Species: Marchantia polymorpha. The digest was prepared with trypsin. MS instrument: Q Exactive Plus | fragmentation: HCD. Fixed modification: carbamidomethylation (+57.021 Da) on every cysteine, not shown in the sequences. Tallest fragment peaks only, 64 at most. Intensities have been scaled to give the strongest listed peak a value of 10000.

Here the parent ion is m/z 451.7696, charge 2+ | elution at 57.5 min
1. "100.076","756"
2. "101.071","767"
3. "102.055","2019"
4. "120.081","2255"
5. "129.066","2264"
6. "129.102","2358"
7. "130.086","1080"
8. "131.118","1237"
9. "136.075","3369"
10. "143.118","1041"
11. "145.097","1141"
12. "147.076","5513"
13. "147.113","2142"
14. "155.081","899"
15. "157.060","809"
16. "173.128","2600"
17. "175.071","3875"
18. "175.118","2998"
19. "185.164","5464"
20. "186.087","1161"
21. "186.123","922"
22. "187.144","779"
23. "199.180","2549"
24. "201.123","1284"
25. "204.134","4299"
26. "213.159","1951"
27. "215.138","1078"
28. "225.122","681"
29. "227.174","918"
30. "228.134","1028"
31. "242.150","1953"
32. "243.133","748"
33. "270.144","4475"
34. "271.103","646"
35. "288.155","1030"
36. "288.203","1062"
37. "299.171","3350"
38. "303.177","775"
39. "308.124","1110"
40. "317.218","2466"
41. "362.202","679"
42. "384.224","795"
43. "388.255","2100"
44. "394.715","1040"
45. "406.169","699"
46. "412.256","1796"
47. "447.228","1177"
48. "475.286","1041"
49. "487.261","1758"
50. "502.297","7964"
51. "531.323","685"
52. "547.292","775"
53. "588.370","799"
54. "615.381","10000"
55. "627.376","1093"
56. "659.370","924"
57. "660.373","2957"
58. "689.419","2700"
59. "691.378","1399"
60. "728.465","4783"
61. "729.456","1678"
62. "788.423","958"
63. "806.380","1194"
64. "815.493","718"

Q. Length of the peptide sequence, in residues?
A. 9 residues long.

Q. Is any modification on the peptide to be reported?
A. No modification to report.

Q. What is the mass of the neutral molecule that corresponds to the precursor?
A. Neutral mass = 2 × (m/z − 1.00728) = 901.525 Da.

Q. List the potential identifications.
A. SSLINALGK, 0.99

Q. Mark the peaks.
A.
129.102,y1-H2O
130.086,y1-NH3
147.076,a2
147.113,y1
157.060,b2-H2O
173.128,internal-SL-CO
175.071,b2
186.087,internal-NA
186.123,y2-H2O
199.180,internal-LI-CO
201.123,internal-SL
204.134,y2
227.174,internal-LI
228.134,internal-IN
242.150,internal-ALG
270.144,b3-H2O
288.155,b3
299.171,internal-INA
317.218,y3
388.255,y4
412.256,internal-LINA
502.297,y5
615.381,y6
728.465,y7
815.493,y8

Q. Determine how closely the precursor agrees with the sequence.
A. Error +1.5 ppm vs. calculated m/z 451.7689.